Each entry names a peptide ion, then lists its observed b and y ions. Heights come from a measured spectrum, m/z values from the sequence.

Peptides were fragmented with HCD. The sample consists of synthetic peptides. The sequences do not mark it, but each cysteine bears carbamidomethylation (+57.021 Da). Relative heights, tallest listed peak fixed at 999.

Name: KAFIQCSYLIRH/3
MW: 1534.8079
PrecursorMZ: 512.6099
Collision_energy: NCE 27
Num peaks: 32
156.0768 382 y1
156.5926 13 y2^2
200.1394 66 b2
213.1346 50 y3^2
269.6766 164 y4^2
294.6788 175 b5^2
312.1779 248 y2
347.2078 81 b3
351.2083 155 y5^2
374.6942 86 b6^2
394.7243 105 y6^2
418.2102 41 b7^2
425.2619 760 y3
460.2918 267 b4
474.7396 163 y7^2
499.7419 11 b8^2
538.3460 999 y4
538.7689 152 y8^2
556.2839 18 b9^2
588.3504 255 b5
595.3110 156 y9^2
668.8452 347 y10^2
690.8765 306 b11^2
701.4093 606 y5
704.3637 492 y11^2
748.3810 97 b6
788.4413 393 y6
835.4131 235 b7
948.4720 237 y7
998.4764 169 b8
1076.5305 56 y8
1111.5604 20 b9

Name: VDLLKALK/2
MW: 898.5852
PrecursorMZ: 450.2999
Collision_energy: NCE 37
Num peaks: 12
147.1128 729 y1
215.1026 802 b2
260.1969 448 y2
328.1867 330 b3
331.2340 999 y3
343.2522 222 y6^2
400.7657 223 y7^2
459.3289 963 y4
572.4130 848 y5
640.4028 127 b6
685.4971 402 y6
800.5240 675 y7

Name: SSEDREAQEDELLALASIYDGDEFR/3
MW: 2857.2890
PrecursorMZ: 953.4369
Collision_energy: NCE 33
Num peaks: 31
175.0713 23 b2
175.1190 139 y1
322.1874 271 y2
451.2299 278 y3
516.7151 36 b9^2
566.2569 52 y4
574.2285 256 b10^2
575.2420 69 b5
623.2784 758 y5
638.7498 851 b11^2
695.2919 617 b12^2
704.2845 52 b6
738.3053 308 y6
751.8339 204 b13^2
775.3217 106 b7
787.3525 216 b14^2
879.4130 20 b16^2
901.3687 999 y7
903.3802 267 b8
1014.4527 363 y8
1032.4229 108 b9
1101.4847 827 y9
1147.4498 168 b10
1172.5219 632 y10
1276.4924 401 b11
1285.6060 262 y11
1356.6431 200 y12
1389.5764 329 b12
1469.7271 46 y13
1502.6605 105 b13
1573.6976 130 b14

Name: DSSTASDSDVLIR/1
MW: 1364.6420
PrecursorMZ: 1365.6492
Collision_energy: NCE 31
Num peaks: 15
175.1190 407 y1
288.2030 35 y2
401.2871 85 y3
462.1831 38 b5
500.3555 909 y4
615.3824 54 y5
664.2421 28 b7
702.4145 999 y6
751.2740 39 b8
817.4414 46 y7
866.3010 68 b9
965.3694 58 b10
1078.4535 36 b11
1163.5902 26 y11
1250.6223 829 y12

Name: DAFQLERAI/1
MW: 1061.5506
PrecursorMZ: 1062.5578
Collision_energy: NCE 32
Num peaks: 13
187.0713 42 b2
334.1397 231 b3
359.2401 299 y3
462.1983 270 b4
488.2827 34 y4
575.2824 143 b5
601.3668 46 y5
704.3250 39 b6
729.4254 20 y6
860.4261 251 b7
876.4938 32 y7
931.4632 80 b8
947.5309 999 y8

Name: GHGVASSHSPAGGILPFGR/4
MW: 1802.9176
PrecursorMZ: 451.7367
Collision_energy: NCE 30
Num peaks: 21
175.1190 42 y1
195.0876 141 b2
232.1404 44 y2
238.6344 247 y4^2
252.1091 41 b3
295.1765 23 y5^2
351.1775 31 b4
367.1725 18 b8^2
379.2088 164 y3
410.6884 122 b9^2
422.2146 23 b5
476.2616 999 y4
494.7334 38 b11^2
523.2441 88 b12^2
551.7549 603 b13^2
589.3456 53 y5
608.2969 93 b14^2
664.8389 9 b15^2
733.3376 19 b8
820.3696 79 b9
1102.5024 78 b13

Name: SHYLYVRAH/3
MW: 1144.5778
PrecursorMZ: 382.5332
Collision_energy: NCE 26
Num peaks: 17
156.0768 302 y1
225.0982 936 b2
227.1139 46 y2
241.6453 35 y4^2
323.1770 164 y5^2
379.7190 252 y6^2
388.1616 221 b3
460.2429 130 b7^2
461.2507 677 y7^2
482.2834 405 y4
495.7614 100 b8^2
501.2456 161 b4
529.7802 98 y8^2
645.3467 999 y5
664.3090 63 b5
758.4308 219 y6
921.4941 19 y7

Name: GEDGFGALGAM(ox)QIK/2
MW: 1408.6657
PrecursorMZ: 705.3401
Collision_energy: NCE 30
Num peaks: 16
147.1128 546 y1
187.0713 429 b2
260.1969 210 y2
302.0983 207 b3
359.1198 149 b4
388.2554 74 y3
506.1881 144 b5
535.2908 61 y4
606.3279 164 y5
612.3081 91 y12^2
663.3494 999 y6
776.4335 696 y7
847.4706 253 y8
904.4921 913 y9
1051.5604 134 y10
1108.5819 117 y11

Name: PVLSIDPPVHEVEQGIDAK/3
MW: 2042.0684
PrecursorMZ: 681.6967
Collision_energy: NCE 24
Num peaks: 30
147.1128 20 y1
197.1284 255 b2
218.1499 69 y2
310.2125 105 b3
333.1768 18 y3
397.2445 54 b4
430.2296 7 y8^2
503.2824 12 y5
510.3286 15 b5
528.2979 16 b10^2
563.2804 26 y10^2
592.8192 19 b11^2
625.3555 280 b6
631.3409 10 y6
642.3533 7 b12^2
661.3409 17 y12^2
709.8674 999 y13^2
760.3835 14 y7
767.3808 71 y14^2
799.4147 7 b15^2
823.9229 42 y15^2
859.4520 22 y8
867.4388 197 y16^2
913.4702 21 b17^2
918.5295 9 b9
923.9809 375 y17^2
973.5151 47 y18^2
988.4946 25 y9
1125.5535 10 y10
1418.7274 13 y13

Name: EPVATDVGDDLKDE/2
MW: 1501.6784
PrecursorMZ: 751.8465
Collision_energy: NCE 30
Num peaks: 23
148.0604 84 y1
227.1026 129 b2
263.0874 189 y2
326.1711 61 b3
391.1823 644 y3
397.2082 113 b4
498.2558 44 b5
504.2664 398 y4
553.7460 38 y10^2
613.2828 67 b6
619.2933 222 y5
638.7988 22 y12^2
687.3252 120 y13^2
712.3512 61 b7
734.3203 250 y6
791.3417 999 y7
890.4102 540 y8
999.4266 70 b10
1005.4371 660 y9
1106.4847 720 y10
1112.5106 41 b11
1177.5219 586 y11
1276.5903 150 y12

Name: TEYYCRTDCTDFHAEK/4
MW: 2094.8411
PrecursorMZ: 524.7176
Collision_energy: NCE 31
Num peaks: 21
147.1128 291 y1
231.0975 651 b2
242.6293 67 y4^2
276.1554 73 y2
316.1635 191 y5^2
347.1925 231 y3
394.1609 31 b3
424.2009 30 y7^2
484.2514 167 y4
504.2162 48 y8^2
513.8820 89 y12^3
568.2365 318 y13^3
622.5909 280 y14^3
631.3198 202 y5
690.3041 141 y11^2
746.3468 185 y6
770.3194 999 y12^2
847.3945 134 y7
851.8511 790 y13^2
933.3827 37 y14^2
1007.4251 73 y8

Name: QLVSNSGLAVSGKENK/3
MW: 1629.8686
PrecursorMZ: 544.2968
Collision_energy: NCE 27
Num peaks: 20
147.1128 91 y1
242.1499 123 b2
261.1557 56 y2
331.6770 35 y6^2
341.2183 40 b3
381.2112 78 y7^2
416.7298 58 y8^2
473.2718 31 y9^2
501.7826 90 y10^2
545.2986 200 y11^2
575.3148 103 y5
602.3200 235 y12^2
629.3253 56 b6
645.8361 999 y13^2
662.3468 210 y6
686.3468 50 b7
695.3702 559 y14^2
751.9123 46 y15^2
761.4152 127 y7
832.4523 140 y8

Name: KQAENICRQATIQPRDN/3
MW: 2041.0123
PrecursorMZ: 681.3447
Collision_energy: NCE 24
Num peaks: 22
133.0608 64 y1
257.1608 35 b2
328.1979 41 b3
457.2405 37 b4
500.7533 49 b8^2
501.2416 82 y4
571.2834 38 b5
599.8180 37 y10^2
600.3011 125 b10^2
629.3002 74 y5
650.8250 99 b11^2
679.8333 109 y11^2
684.3675 38 b6
707.3670 88 b12^2
736.3754 39 y12^2
742.3842 62 y6
771.3963 96 b13^2
793.3968 136 y13^2
843.4319 81 y7
857.9181 118 y14^2
893.4366 831 y15^2
957.4659 999 y16^2